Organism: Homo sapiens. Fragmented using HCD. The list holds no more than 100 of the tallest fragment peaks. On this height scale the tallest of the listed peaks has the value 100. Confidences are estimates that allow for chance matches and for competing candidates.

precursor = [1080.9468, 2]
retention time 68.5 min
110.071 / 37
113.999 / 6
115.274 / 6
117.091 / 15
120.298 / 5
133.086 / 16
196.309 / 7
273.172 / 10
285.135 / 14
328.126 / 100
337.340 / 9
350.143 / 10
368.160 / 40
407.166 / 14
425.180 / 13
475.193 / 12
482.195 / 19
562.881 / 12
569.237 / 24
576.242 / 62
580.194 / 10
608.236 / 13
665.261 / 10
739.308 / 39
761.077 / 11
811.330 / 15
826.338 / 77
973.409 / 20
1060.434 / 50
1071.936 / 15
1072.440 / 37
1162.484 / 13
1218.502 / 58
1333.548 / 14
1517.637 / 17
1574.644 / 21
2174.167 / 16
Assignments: 328.126 -> y3, 475.193 -> y4, 576.242 -> y5, 739.308 -> y6, 826.338 -> y7, 973.409 -> y8, 1060.434 -> y9, 1218.502 -> y11, 1517.637 -> y15, 1574.644 -> y16, 368.160 -> b5-H2O, 425.180 -> b6-H2O, 482.195 -> b7-H2O, 569.237 -> b8-H2O, 811.330 -> b12-H2O, 1071.936 -> precursor-H2O++, 1072.440 -> precursor-NH3++, 285.135 -> int. FH, 110.071 -> Imm-H
Peptide: GSGPSGGSGGGANGTSFSYTFHGD
Probability: 90%
Molecular formula: C90H125N27O36 | Error: +0.5 ppm | Intensity explained: 77% | From protein: DnaJ homolog subfamily B member 1 (DNAJB1, P25685) | Taxon: Homo sapiens | Residues the ladder does not order: G1-S8, G10-N13, G14-T15, H22-D24